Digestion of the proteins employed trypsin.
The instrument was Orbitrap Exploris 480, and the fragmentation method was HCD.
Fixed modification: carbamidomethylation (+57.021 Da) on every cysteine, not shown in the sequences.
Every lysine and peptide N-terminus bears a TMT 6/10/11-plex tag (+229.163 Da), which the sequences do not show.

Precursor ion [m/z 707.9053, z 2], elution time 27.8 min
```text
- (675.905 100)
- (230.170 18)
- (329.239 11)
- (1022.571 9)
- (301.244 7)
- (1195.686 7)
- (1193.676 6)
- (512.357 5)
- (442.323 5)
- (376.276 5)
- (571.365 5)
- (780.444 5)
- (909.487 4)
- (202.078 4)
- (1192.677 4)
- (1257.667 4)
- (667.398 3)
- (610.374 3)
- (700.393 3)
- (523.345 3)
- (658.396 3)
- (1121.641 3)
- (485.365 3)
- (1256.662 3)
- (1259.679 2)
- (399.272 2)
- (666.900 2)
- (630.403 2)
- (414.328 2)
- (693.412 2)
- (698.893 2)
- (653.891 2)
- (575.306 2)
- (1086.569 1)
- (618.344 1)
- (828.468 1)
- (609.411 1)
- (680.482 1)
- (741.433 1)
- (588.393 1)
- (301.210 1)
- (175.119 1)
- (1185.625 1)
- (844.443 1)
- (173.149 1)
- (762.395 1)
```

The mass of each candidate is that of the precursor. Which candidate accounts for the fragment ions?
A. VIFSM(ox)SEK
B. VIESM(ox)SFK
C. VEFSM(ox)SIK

B, namely VIESM(ox)SFK. Matching b and y ions: 4 for A, 9 for B and 3 for C.

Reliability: very high, 99%
Annotated peaks:
ion	m/z
intact tag	230.17
a1	301.24
b1	329.24
y1	376.28
a2	414.33
b2	442.32
y2	523.35
b3	571.37
y3	610.37
a4	630.40
b4	658.40
precursor-64(2+)	675.91
y4-64	693.41
precursor-18(2+)	698.89
b5-64	741.43
y5-64	780.44
b6-64	828.47
y5	844.44
y6-64	909.49
y7-64	1022.57
y7	1086.57